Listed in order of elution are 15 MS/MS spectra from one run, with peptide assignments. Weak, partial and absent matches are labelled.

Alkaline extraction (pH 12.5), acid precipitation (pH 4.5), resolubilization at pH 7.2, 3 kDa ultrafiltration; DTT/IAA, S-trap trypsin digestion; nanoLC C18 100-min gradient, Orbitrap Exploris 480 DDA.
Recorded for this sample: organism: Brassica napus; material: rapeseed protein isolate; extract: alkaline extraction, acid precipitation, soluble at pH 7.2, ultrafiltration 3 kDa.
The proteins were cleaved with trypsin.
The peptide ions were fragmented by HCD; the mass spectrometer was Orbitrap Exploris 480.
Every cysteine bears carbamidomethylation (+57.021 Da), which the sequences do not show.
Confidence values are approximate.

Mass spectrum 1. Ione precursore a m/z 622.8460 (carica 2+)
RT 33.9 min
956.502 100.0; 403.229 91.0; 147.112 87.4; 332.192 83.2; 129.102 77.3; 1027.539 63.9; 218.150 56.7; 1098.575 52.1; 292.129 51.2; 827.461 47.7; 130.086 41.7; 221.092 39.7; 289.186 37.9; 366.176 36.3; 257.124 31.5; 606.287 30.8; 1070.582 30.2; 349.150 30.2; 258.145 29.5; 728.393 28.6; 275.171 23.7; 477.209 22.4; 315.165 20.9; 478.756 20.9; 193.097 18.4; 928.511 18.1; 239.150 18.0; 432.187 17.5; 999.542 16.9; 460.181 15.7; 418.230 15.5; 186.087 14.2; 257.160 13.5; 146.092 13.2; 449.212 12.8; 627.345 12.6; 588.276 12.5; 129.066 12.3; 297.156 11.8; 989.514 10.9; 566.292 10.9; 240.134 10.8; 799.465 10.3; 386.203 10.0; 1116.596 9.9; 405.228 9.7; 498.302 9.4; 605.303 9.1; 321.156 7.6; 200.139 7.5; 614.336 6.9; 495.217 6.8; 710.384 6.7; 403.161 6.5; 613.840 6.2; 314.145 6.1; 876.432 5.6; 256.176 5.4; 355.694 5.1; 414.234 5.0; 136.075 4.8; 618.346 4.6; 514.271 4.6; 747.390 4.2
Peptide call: VRLEETVEAAK
Confidence: very high
Monoisotopic mass: 1243.6772 Da; Precursor mass error: +0.2 ppm; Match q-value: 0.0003; Order taken from the database: V1-R2
Ions assigned: 956.502 = b8, 147.112 = y1, 129.102 = y1-H2O, 1027.539 = b9, 218.150 = y2, 1098.575 = b10, 827.461 = b7, 130.086 = y1-NH3, 289.186 = y3, 1070.582 = a10, 728.393 = b6, 478.756 = b8^2, 928.511 = a8, 239.150 = b2-NH3, 999.542 = a9, 418.230 = y4, 627.345 = b5, 989.514 = y9, 799.465 = a7, 405.228 = b7-H2O^2, 498.302 = b4, 200.139 = y2-H2O, 614.336 = parent-NH3^2, 710.384 = b6-H2O, 613.840 = parent-H2O^2, 876.432 = y8, 256.176 = b2, 355.694 = b6-H2O^2, 414.234 = b7^2, 618.346 = y6, 514.271 = b9^2, 747.390 = y7

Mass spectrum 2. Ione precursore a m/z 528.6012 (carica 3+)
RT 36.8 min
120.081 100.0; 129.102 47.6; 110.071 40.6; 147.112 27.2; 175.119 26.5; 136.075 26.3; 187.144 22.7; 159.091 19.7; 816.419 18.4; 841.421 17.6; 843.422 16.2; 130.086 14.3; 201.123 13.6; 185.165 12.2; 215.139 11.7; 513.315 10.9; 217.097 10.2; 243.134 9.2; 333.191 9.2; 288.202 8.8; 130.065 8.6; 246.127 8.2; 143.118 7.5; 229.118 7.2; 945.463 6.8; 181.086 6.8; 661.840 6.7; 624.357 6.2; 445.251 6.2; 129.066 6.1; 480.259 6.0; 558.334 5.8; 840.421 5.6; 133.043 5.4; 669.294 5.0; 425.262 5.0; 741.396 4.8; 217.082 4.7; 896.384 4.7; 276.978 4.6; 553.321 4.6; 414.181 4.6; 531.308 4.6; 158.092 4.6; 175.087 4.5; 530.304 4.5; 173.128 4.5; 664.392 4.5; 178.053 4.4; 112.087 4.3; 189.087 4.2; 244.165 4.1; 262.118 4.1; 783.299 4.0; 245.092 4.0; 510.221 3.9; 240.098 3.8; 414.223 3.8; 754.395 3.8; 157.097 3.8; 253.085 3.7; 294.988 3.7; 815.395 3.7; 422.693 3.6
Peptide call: FNGGGHVNHAIFWK
Confidence: high
Monoisotopic mass: 1582.7793 Da; Precursor mass error: +1.5 ppm; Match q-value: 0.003; Order taken from the database: F1-N2, G3-I11
Ions assigned: 120.081 = imm. F, 129.102 = y1-H2O, 110.071 = imm. H, 147.112 = y1, 159.091 = imm. W, 130.086 = y1-NH3, 333.191 = y2, 661.840 = y12^2, 480.259 = y3, 262.118 = b2, 245.092 = b2-NH3

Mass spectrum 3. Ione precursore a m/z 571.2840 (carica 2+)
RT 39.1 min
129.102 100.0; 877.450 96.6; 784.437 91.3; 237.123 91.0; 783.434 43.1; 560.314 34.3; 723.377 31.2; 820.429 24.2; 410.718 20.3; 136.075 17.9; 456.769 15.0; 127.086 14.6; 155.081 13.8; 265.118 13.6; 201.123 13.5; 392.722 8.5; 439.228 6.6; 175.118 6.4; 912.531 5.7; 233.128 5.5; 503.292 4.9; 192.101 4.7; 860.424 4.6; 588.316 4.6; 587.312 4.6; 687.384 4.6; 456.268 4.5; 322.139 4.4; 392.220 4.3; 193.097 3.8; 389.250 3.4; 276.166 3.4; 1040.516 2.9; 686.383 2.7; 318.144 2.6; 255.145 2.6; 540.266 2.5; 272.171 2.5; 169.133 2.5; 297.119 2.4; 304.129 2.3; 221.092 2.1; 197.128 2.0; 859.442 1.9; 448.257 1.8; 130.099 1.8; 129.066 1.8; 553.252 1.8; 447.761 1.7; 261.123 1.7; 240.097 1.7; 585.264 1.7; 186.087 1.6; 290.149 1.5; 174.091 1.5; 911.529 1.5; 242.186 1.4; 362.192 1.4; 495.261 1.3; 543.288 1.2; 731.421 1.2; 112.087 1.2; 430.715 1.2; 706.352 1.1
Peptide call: TYGPYGNLTR
Confidence: very high
Monoisotopic mass: 1140.5564 Da; Precursor mass error: -2.6 ppm; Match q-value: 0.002; Order taken from the database: none
Ions assigned: 877.450 = y8, 237.123 = a2, 560.314 = y5, 723.377 = y6, 820.429 = y7, 410.718 = y7^2, 136.075 = imm. Y, 127.086 = internal GP-CO, 155.081 = internal GP, 265.118 = b2, 439.228 = y8^2, 175.118 = y1, 233.128 = internal PY-CO, 503.292 = y4, 860.424 = y8-NH3, 322.139 = b3, 193.097 = internal YG-CO, 389.250 = y3, 276.166 = y2, 1040.516 = y9, 318.144 = internal YGP, 304.129 = b3-H2O, 221.092 = internal YG, 859.442 = y8-H2O, 261.123 = internal PY, 362.192 = y6^2, 543.288 = y5-NH3, 112.087 = imm. R-NH3, 430.715 = y8-NH3^2, 706.352 = y6-NH3

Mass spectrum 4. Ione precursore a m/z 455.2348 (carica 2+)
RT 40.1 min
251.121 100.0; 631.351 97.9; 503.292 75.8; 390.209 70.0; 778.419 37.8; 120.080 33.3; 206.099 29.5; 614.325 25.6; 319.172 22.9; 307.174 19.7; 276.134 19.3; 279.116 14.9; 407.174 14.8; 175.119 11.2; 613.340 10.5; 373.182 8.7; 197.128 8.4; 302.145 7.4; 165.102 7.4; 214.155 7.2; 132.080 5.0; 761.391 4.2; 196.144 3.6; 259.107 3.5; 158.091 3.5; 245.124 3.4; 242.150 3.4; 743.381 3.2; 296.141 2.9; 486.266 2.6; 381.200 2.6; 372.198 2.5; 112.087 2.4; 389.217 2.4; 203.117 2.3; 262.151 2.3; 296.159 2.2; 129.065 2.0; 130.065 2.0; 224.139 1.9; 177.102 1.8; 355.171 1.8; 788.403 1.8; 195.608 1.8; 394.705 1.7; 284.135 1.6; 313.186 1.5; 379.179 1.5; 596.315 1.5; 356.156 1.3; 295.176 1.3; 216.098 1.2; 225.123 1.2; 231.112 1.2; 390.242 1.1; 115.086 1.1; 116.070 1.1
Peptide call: MFQIAGSR
Confidence: very high
Monoisotopic mass: 908.4538 Da; Precursor mass error: +1.3 ppm; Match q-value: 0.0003; Order taken from the database: none
Ions assigned: 251.121 = a2, 631.351 = y6, 503.292 = y5, 390.209 = y4, 778.419 = y7, 120.080 = imm. F, 614.325 = y6-NH3, 319.172 = y3, 307.174 = y6-H2O^2, 276.134 = internal FQ, 279.116 = b2, 407.174 = b3, 175.119 = y1, 613.340 = y6-H2O, 373.182 = y4-NH3, 302.145 = y3-NH3, 214.155 = internal QI-CO, 761.391 = y7-NH3, 158.091 = y1-NH3, 245.124 = y2-NH3, 242.150 = internal QI, 486.266 = y5-NH3, 381.200 = y7-NH3^2, 372.198 = y4-H2O, 112.087 = imm. R-NH3, 389.217 = internal FQI, 262.151 = y2, 129.065 = internal AG, 195.608 = y4^2, 313.186 = internal QIA, 379.179 = a3, 216.098 = internal AGS

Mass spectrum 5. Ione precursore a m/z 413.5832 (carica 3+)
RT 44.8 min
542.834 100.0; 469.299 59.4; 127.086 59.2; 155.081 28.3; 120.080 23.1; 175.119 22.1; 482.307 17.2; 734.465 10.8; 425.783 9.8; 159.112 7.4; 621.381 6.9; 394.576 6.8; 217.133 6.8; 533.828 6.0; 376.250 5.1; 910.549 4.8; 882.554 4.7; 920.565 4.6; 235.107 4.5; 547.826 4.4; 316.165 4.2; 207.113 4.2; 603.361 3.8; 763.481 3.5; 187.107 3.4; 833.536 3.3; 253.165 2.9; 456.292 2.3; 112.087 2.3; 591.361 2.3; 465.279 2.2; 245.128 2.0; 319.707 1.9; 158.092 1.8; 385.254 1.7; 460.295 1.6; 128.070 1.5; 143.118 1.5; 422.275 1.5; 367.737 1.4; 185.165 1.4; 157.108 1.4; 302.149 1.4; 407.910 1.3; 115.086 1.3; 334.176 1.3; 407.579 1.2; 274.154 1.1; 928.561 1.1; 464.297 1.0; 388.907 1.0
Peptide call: none found

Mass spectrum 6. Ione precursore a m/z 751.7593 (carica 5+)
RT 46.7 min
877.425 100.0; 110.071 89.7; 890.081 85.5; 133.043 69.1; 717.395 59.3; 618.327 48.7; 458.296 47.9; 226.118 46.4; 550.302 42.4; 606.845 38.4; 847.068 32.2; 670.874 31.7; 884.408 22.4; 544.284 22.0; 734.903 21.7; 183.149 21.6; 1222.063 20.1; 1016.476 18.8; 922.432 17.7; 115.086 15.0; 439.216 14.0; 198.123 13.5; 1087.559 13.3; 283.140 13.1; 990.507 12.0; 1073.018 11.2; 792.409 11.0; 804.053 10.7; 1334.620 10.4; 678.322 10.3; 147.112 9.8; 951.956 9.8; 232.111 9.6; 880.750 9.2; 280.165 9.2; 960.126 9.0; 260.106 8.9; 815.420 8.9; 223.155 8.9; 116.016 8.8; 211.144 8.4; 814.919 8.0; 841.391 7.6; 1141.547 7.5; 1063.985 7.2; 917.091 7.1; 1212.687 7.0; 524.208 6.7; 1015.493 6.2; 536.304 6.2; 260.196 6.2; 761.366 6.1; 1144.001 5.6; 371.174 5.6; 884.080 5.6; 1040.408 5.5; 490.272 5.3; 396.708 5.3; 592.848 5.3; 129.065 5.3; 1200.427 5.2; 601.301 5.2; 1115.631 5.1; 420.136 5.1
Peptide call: PQGPQQRPPLLQQCCNELHQEEPLCVCPTLK
Confidence: very high
Monoisotopic mass: 3753.7848 Da; Precursor mass error: -6.6 ppm; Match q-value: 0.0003; Order taken from the database: P1-Q2, P4-R7, P8-L10, C15-N16, P28-T29
Ions assigned: 877.425 = y7, 110.071 = imm. H, 890.081 = b22^3, 133.043 = imm. C(cam), 717.395 = y6, 618.327 = y5, 458.296 = y4, 226.118 = b2, 550.302 = b10^2, 606.845 = b11^2, 847.068 = b21^3, 670.874 = b12^2, 544.284 = y9^2, 734.903 = b13^2, 183.149 = internal PL-CO, 1016.476 = b17^2, 922.432 = b23^3, 439.216 = y7^2, 198.123 = a2, 1087.559 = y9, 283.140 = b3, 990.507 = y8, 1073.018 = b18^2, 792.409 = b7, 804.053 = b20^3, 1334.620 = b22^2, 147.112 = y1, 951.956 = b16^2, 232.111 = internal CV-CO, 960.126 = b24^3, 260.106 = internal CV, 815.420 = b14^2 M+1, 211.144 = internal PL, 814.919 = b14^2, 1141.547 = b19^2, 1063.985 = y17^2, 1212.687 = b11, 524.208 = internal HQEE, 260.196 = y2, 761.366 = b19^3, 1144.001 = y18^2, 371.174 = internal PLC, 396.708 = b7^2, 601.301 = y5-NH3, 420.136 = internal CVC

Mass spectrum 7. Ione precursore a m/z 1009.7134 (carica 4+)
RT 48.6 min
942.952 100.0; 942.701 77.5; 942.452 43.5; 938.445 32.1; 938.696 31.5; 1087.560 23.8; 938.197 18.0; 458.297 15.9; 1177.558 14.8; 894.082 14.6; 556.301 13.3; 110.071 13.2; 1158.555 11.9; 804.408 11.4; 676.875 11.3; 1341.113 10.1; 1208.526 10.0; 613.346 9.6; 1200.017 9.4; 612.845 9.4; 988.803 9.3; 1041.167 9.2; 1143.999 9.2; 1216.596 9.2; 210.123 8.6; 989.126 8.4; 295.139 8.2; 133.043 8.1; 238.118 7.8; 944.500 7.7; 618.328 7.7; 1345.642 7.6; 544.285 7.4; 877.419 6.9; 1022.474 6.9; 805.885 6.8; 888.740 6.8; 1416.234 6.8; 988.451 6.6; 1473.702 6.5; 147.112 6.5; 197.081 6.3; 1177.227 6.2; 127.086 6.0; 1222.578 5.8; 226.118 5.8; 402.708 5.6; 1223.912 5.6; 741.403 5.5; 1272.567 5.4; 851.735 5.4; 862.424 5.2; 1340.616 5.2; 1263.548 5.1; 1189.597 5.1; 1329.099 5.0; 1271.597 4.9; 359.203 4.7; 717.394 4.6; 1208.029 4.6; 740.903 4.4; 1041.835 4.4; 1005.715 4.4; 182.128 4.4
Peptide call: no confident match

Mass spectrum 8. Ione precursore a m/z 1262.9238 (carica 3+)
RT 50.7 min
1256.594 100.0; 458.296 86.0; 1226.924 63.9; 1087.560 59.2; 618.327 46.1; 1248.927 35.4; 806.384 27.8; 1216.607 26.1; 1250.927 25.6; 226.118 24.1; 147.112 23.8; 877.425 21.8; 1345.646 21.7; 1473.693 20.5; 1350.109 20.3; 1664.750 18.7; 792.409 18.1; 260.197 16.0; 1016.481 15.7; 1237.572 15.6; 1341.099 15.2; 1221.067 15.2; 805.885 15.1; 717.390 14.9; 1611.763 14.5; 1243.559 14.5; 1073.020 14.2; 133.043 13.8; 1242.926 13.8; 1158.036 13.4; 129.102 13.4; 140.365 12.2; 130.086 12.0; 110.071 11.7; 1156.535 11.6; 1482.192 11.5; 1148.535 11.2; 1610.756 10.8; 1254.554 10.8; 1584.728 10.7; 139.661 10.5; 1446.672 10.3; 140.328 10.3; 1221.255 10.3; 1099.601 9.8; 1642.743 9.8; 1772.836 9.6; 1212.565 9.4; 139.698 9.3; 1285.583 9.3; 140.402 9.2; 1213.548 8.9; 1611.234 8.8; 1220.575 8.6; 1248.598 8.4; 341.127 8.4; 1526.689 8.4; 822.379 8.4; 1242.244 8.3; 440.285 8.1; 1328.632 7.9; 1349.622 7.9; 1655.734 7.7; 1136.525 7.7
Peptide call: (+42.01)-SQGPQQRPPLLQQCCNELHQEEPLCVCPTLK
Confidence: high
Monoisotopic mass: 3785.7746 Da; Precursor mass error: -6.6 ppm; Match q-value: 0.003; Order taken from the database: S1-R7, P8-L18, P23-L24, P28-T29
Ions assigned: 458.296 = y4, 1087.560 = y9, 618.327 = y5, 806.384 = b7-H2O, 1216.607 = y10, 226.118 = internal PQ, 147.112 = y1, 877.425 = y7, 1345.646 = y11, 1473.693 = y12, 260.197 = y2, 805.885 = y13^2, 717.390 = y6, 1611.763 = y13 M+1, 133.043 = imm. C(cam), 129.102 = y1-H2O, 130.086 = y1-NH3, 110.071 = imm. H, 1482.192 = y24^2, 1148.535 = b19-H2O^2, 1610.756 = y13, 1446.672 = b24-H2O^2, 1212.565 = b20-H2O^2, 1526.689 = b25-H2O^2, 440.285 = y4-H2O

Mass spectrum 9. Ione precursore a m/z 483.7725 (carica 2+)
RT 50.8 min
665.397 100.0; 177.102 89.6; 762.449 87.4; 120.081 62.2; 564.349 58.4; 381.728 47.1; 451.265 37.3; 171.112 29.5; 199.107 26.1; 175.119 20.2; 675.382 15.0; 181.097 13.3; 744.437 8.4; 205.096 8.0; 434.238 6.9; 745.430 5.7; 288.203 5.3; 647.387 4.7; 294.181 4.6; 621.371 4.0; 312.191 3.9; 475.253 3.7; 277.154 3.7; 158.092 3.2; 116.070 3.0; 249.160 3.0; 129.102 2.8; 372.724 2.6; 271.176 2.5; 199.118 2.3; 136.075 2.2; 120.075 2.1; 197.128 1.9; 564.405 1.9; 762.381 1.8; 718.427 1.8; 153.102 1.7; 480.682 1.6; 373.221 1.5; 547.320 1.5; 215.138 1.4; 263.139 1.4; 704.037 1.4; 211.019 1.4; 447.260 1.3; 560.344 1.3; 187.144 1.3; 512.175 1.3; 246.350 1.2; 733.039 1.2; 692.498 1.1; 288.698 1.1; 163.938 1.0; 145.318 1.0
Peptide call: GFPTIYLR
Confidence: very high
Monoisotopic mass: 965.5335 Da; Precursor mass error: -3.1 ppm; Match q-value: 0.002; Order taken from the database: G1-F2
Ions assigned: 665.397 = y5, 177.102 = a2, 762.449 = y6, 120.081 = imm. F, 564.349 = y4, 381.728 = y6^2, 451.265 = y3, 171.112 = internal PT-CO, 199.107 = internal PT, 175.119 = y1, 181.097 = internal PT-H2O, 744.437 = y6-H2O, 205.096 = b2, 434.238 = y3-NH3, 288.203 = y2, 647.387 = y5-H2O, 294.181 = internal PTI-H2O, 312.191 = internal PTI, 475.253 = internal PTIY, 277.154 = internal IY, 158.092 = y1-NH3, 249.160 = internal IY-CO, 372.724 = y6-H2O^2, 271.176 = y2-NH3, 136.075 = imm. Y, 197.128 = internal TI-H2O, 547.320 = y4-NH3, 215.138 = internal TI, 187.144 = internal TI-CO

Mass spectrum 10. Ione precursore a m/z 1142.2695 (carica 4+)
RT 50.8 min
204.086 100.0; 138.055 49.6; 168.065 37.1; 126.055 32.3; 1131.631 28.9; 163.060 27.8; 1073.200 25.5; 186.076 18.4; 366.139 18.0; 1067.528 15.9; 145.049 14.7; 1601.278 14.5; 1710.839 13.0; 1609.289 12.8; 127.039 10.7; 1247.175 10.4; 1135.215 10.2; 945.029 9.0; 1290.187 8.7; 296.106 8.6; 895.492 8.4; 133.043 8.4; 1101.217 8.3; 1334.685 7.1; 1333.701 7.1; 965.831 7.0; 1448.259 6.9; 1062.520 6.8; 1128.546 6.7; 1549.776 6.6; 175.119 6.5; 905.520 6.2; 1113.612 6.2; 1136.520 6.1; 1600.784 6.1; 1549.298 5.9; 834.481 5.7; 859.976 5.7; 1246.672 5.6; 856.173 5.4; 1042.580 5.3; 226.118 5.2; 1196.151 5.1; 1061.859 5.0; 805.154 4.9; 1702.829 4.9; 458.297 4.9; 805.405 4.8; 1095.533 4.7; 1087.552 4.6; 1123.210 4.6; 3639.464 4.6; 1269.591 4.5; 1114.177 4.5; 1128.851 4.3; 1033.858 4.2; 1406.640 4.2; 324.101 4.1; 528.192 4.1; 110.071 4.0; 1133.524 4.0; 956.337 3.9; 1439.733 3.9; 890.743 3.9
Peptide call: no reliable match

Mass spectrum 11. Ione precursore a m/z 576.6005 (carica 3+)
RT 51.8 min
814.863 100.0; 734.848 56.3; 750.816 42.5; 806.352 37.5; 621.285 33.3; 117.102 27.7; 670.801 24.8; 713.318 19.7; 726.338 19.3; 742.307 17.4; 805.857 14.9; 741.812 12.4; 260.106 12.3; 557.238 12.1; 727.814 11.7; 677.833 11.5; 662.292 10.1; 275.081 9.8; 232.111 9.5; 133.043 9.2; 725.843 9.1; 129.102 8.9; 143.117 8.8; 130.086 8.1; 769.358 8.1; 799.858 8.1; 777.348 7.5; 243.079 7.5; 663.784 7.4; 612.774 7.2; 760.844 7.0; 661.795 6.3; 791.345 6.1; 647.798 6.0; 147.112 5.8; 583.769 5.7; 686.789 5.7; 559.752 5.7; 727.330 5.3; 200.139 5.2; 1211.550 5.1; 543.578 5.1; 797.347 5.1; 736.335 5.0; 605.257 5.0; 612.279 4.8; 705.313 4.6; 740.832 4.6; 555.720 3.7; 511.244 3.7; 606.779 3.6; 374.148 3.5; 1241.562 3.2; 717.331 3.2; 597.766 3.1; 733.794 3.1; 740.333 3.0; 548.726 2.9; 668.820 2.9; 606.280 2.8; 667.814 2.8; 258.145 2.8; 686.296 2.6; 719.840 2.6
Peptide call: no reliable match

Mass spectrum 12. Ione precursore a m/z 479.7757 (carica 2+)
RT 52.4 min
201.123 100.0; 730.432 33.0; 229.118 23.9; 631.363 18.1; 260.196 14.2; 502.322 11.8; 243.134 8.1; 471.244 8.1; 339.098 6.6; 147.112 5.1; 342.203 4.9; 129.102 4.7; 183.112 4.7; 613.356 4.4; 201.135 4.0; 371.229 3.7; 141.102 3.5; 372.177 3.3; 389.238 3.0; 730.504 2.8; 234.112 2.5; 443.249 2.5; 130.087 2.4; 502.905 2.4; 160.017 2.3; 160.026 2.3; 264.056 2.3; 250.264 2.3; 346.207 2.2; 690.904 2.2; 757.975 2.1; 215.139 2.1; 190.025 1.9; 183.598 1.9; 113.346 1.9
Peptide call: DIVELELK
Confidence: high
Monoisotopic mass: 957.5383 Da; Precursor mass error: -1.5 ppm; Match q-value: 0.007; Order taken from the database: D1-I2
Ions assigned: 201.123 = a2, 730.432 = y6, 229.118 = b2, 631.363 = y5, 260.196 = y2, 502.322 = y4, 243.134 = internal EL, 471.244 = internal VELE, 147.112 = y1, 342.203 = internal IVE, 129.102 = y1-H2O, 613.356 = y5-H2O, 371.229 = y3-H2O, 372.177 = internal ELE, 389.238 = y3, 130.087 = y1-NH3, 215.139 = internal EL-CO

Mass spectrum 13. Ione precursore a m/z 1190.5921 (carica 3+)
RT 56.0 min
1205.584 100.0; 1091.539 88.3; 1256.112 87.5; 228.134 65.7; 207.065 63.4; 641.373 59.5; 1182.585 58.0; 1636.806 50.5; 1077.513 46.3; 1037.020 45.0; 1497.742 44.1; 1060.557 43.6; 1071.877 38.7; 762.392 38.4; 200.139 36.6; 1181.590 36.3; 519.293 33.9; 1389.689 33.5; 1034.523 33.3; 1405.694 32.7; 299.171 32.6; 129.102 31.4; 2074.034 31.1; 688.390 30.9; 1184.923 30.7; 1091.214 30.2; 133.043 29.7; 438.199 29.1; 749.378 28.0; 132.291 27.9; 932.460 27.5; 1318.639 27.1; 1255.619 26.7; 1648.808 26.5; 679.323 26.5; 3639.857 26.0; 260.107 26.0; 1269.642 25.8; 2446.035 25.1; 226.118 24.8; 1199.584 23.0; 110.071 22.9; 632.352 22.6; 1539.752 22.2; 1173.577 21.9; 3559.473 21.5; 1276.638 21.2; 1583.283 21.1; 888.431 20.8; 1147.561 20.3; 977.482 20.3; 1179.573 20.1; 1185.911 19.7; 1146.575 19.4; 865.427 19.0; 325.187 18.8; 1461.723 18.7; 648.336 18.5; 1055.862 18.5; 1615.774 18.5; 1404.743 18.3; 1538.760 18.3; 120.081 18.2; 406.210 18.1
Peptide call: NLAPVHEGGGKPPQDPLSSAIDAHFGSLEELMQK
Confidence: high
Monoisotopic mass: 3568.7620 Da; Precursor mass error: -2.1 ppm; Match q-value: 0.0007; Order taken from the database: N1-L2, P4-H6, E7-G10, P12-D15, P16-S18, S19-D22, S27-E29, M32-K34
Ions assigned: 1091.539 = y31^3 M+1, 228.134 = b2, 1037.020 = y19^2, 1497.742 = b15, 1060.557 = b11, 200.139 = a2, 1181.590 = y10, 519.293 = y4, 1389.689 = y12, 1034.523 = y9, 299.171 = b3, 129.102 = y1-H2O, 1184.923 = parent-NH3^3, 1091.214 = y31^3, 438.199 = internal PPQD, 749.378 = b15^2, 932.460 = b10, 1318.639 = y11, 1255.619 = y23^2, 110.071 = imm. H, 632.352 = b6, 888.431 = y16^2, 977.482 = y8, 1461.723 = b29^2, 648.336 = y5, 120.081 = imm. F, 406.210 = y3

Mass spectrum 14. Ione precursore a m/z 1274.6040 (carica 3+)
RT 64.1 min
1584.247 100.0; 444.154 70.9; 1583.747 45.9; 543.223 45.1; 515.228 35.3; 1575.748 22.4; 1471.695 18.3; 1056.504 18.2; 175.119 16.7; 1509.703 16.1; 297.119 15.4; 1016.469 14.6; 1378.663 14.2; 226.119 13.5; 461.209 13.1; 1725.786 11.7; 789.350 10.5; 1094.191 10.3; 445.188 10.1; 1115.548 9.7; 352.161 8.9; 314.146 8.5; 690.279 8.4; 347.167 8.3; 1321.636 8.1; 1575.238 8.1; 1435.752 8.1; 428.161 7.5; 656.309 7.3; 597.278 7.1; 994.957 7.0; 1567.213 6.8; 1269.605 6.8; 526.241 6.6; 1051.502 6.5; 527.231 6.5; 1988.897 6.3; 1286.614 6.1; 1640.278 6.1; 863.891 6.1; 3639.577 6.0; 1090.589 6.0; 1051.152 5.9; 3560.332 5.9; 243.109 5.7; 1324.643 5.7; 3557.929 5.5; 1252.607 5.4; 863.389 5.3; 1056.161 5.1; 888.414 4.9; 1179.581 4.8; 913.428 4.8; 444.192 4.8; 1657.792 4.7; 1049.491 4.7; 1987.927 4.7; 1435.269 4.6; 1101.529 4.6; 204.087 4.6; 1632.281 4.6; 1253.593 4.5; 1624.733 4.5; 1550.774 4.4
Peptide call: (-17.03)-QNAM(+15.99)VLPQWNANANAVLYVTDGEAHVQVVNDNGDR
Confidence: very high
Monoisotopic mass: 3820.7863 Da; Precursor mass error: +1.0 ppm; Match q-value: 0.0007; Order taken from the database: Q1-A3, P7-L17, Y18-V19, G22-A24, N30-D31, G33-D34
Ions assigned: 1584.247 = y29^2 M+1, 444.154 = b4, 1583.747 = y29^2, 543.223 = b5, 515.228 = a5, 1575.748 = y29-NH3^2 M+1, 175.119 = y1, 1509.703 = y14, 297.119 = b3, 1016.469 = y9, 226.119 = internal PQ, 461.209 = y4, 1725.786 = y16, 789.350 = y7, 1115.548 = y10, 690.279 = y6, 347.167 = y3, 1575.238 = y29-NH3^2, 656.309 = b6, 597.278 = internal PQWNA, 526.241 = internal PQWN, 1640.278 = y30^2, 863.891 = y16^2 M+1, 1252.607 = y11, 863.389 = y16^2, 888.414 = y8, 1049.491 = b9-H2O, 1987.927 = y18, 1624.733 = y15

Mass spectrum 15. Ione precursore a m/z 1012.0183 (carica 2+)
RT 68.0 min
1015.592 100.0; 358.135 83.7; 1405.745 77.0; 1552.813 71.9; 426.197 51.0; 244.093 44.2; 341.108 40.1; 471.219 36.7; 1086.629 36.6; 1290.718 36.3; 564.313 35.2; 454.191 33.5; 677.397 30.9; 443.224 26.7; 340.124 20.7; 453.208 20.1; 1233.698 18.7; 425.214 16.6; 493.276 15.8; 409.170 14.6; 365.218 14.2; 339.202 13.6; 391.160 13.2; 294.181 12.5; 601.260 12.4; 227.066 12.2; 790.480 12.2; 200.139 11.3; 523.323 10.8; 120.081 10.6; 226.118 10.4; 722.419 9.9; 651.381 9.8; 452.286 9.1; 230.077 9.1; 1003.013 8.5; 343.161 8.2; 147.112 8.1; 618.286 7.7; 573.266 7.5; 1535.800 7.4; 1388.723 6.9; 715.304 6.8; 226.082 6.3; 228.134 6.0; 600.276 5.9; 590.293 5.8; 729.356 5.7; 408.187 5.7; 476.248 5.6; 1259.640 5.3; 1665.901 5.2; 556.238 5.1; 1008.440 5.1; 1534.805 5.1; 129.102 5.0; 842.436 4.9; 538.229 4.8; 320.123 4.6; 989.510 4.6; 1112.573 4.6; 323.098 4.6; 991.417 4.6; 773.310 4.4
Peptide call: no reliable match